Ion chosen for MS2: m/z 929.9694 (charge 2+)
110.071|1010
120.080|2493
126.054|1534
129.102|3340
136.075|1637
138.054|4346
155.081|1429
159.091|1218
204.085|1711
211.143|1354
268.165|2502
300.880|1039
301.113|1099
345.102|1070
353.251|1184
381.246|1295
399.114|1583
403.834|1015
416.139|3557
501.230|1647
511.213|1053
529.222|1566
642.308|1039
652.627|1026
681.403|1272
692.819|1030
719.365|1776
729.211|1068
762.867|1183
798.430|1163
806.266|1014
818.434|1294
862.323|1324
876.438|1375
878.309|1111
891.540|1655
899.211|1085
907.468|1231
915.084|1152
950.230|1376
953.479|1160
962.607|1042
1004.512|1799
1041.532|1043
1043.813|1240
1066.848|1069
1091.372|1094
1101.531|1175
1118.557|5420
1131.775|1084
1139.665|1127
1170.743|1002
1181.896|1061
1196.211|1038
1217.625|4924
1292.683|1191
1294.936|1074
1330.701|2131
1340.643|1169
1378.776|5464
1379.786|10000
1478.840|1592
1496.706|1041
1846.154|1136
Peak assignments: y6+ = 719.37; y7+ = 818.43; y8+ = 1004.51; y9+ = 1118.56; y10+ = 1217.63; y11+ = 1330.70; b3+ = 301.11; b4+ = 416.14; b5+ = 529.22; b6+ = 642.31; y9-NH3+ = 1101.53; b4-NH3+ = 399.11; b5-H2O+ = 511.21; a5+ = 501.23; internal-NDD = 345.10; Imm-W = 159.09
Best hit: ANDDIIVNWVNRTLSE
Probability: 0.99
Runners-up: none in contention
Formula: C80H127N23O28 | Species: Homo sapiens

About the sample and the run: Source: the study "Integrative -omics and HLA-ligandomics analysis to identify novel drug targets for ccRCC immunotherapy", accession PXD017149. Taxon: Homo sapiens. Sample conditions: material: tumor tissue; clinical group: clear cell renal cell carcinoma; extract: HLA class II peptides (Tü39 and L243 immunoprecipitation). Which protease was used? None; the peptides were measured undigested. Fragmentation: HCD; instrument: LTQ Orbitrap.